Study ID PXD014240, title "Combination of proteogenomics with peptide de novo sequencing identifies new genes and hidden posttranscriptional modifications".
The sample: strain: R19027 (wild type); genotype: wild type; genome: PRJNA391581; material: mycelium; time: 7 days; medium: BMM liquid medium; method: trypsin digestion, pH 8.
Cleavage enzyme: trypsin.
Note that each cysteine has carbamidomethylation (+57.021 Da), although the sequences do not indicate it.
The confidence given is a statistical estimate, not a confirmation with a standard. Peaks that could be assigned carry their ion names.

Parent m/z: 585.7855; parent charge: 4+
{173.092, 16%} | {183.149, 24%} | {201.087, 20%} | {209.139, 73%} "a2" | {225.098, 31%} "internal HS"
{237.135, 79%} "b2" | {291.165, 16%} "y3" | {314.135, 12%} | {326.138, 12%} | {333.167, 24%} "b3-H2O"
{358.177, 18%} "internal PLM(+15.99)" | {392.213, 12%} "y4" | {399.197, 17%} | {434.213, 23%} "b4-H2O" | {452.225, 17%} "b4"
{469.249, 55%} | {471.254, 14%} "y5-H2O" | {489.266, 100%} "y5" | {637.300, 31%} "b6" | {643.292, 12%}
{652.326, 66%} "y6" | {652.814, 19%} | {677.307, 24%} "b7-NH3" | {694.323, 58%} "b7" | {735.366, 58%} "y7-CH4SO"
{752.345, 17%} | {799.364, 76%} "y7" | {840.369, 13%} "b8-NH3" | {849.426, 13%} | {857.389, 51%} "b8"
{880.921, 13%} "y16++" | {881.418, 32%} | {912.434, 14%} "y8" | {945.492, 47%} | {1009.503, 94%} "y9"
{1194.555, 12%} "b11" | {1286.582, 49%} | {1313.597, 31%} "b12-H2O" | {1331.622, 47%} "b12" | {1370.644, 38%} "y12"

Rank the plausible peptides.
HVNTQGGYLHSHPLM(+15.99)YPTGSK (confident, 99%)

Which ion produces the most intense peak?
The peak at m/z 489.266 belongs to y5, i.e. the last 5 residues (PTGSK), charge 1+.

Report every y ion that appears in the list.
y3, y4, y5, y6, y7, y8, y9, y12 and y16.

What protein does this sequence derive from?
dolichyl-phosphate-mannose--protein mannosyltransferase (SMACR_06805, A0A8S8ZM15), residues 363 to 383.

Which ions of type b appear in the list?
b2, b4, b6, b7, b8, b11 and b12.